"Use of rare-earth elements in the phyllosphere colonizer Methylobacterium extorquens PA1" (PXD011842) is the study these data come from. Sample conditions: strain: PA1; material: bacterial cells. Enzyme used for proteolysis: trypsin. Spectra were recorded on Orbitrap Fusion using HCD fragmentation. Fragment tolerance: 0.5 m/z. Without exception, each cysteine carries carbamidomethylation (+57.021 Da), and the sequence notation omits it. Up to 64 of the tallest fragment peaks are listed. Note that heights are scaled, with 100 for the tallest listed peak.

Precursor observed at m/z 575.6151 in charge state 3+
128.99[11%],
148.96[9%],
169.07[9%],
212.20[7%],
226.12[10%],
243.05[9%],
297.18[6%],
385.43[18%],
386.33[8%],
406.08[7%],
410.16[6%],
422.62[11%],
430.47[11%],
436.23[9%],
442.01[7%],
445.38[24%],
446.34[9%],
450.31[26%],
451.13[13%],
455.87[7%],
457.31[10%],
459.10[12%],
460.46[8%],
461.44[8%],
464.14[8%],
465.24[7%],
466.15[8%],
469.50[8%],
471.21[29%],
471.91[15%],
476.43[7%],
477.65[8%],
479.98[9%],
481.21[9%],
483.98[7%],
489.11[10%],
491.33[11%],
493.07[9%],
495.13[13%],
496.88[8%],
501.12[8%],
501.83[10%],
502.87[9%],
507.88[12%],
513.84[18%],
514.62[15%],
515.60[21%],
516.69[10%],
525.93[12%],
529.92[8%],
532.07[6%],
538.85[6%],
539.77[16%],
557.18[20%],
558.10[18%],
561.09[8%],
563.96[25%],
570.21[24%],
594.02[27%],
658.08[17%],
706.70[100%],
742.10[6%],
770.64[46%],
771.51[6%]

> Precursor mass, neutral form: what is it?
The expression (m/z − 1.00728) × 3 evaluates to 1723.823 Da.

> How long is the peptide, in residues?
Peptide length = 17 residues.

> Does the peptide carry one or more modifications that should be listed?
The answer is no.

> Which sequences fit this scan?
GQGAPKGDDESPRGPTR
ID confidence: 99%

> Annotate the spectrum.
430.47 -> y4, 770.64 -> y7 +SPR, 450.31 -> y8++ +E, 507.88 -> y9++ +D, 594.02 -> y11++ +GD, 658.08 -> y12++ +K, 706.70 -> y13++ +P, 742.10 -> y14++ +A, 771.51 -> y7 isotope

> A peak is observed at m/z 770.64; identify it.
Identity of m/z 770.64: y7 - the last 7 residues (SPRGPTR), charge 1+.

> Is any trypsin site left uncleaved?
n = 2; after K6 and R13.